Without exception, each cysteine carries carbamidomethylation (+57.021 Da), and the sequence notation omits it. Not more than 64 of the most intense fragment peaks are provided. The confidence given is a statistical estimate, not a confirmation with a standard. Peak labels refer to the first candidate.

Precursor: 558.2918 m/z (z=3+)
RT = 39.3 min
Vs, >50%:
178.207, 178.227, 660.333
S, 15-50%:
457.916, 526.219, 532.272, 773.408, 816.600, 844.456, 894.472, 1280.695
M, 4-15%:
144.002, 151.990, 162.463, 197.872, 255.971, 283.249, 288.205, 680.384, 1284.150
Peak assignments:
| m/z | ion |
|---|---|
| 288.205 | y2+ +IR |
| 532.272 | y4+ +DE |
| 660.333 | y5+ +Q |
| 773.408 | y6+ +I |
| 844.456 | y7+ +A |
Sequence: EK[GG]SQK[GG]AIQDEIR [0.40]

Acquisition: This one is from Homo sapiens. Conditions of this sample: strain: HEK293T; material: cells; genotype: mysterin wild type overexpression; extract: K-ε-GG ubiquitin remnant peptide enrichment. Digested with trypsin. The instrument in this experiment was Orbitrap Fusion Lumos; ions were fragmented by HCD.